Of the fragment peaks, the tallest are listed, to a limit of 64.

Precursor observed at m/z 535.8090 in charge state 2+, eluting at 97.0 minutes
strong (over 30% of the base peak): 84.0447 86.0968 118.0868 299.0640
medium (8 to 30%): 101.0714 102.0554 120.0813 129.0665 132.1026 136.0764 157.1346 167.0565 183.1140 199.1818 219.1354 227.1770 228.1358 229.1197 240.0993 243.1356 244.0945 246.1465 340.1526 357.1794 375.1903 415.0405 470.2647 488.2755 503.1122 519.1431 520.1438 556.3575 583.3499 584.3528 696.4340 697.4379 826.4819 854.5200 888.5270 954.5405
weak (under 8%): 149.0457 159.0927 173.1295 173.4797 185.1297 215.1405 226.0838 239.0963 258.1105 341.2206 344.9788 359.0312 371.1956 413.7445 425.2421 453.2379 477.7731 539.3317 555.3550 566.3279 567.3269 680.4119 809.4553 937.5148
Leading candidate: LLNEILEQV (very strong)
Modifications: none | Molecular formula: C48H83N11O16 | Theoretical neutral mass: 1069.6019 Da | Error: +1.4 ppm | Source protein: Condensin complex subunit 3 (NCAPG, Q9BPX3) | Position in protein: 870-878
Interpreted peaks: 84.0447 (immonium E-H2O) | 86.0968 (immonium L/I) | 101.0714 (immonium Q) | 102.0554 (immonium E) | 118.0868 (y1) | 199.1818 (a2) | 227.1770 (b2) | 228.1358 (y2-H2O) | 229.1197 (y2-NH3) | 246.1465 (y2) | 341.2206 (b3) | 357.1794 (y3-H2O) | 371.1956 (int LEQ) | 375.1903 (y3) | 453.2379 (b4-NH3) | 470.2647 (b4) | 488.2755 (y4) | 555.3550 (a5) | 566.3279 (b5-NH3) | 583.3499 (b5) | 696.4340 (b6)

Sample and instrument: The sample originates from Homo sapiens. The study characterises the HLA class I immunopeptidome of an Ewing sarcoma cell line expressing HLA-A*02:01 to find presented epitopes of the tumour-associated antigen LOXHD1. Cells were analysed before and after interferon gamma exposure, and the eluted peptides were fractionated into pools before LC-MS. Sample details: run type: fraction series; strain: SK-N-MC expressing HLA-A*02:01; material: cells; health: Ewing sarcoma; treatment: interferon gamma; dose: 100 IU/mL; time: 24 h; extract: HLA class I peptides (bb7.2 immunoprecipitation); fraction: 1. These are peptides measured without any protease digest. Spectra were recorded on Orbitrap Fusion using HCD fragmentation.